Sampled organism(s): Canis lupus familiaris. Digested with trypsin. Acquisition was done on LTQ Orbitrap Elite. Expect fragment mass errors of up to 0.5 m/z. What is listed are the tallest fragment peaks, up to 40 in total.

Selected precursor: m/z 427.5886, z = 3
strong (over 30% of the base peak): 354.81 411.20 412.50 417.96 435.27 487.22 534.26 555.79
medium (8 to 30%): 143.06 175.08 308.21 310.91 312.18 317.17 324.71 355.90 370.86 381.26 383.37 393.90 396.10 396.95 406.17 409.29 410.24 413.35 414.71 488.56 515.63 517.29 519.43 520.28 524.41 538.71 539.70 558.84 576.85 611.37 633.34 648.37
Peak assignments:
  435.27 y3 +C[Carbamidomethyl]KK
  534.26 y4 +V
  633.34 y5 +V
  317.17 y5++
  381.26 y6++ +Q
  487.22 y8++ +IV
  555.79 y9++ +H
  308.21 b2 +[Carbamidomethyl]-LH
  648.37 b5 +IVQ
  324.71 b5++
  517.29 y4-NH3
  558.84 b9-H2O++
  143.06 a1
Peptide: [Carbamidomethyl]-LHIVQVVC[Carbamidomethyl]KK, likely, 80%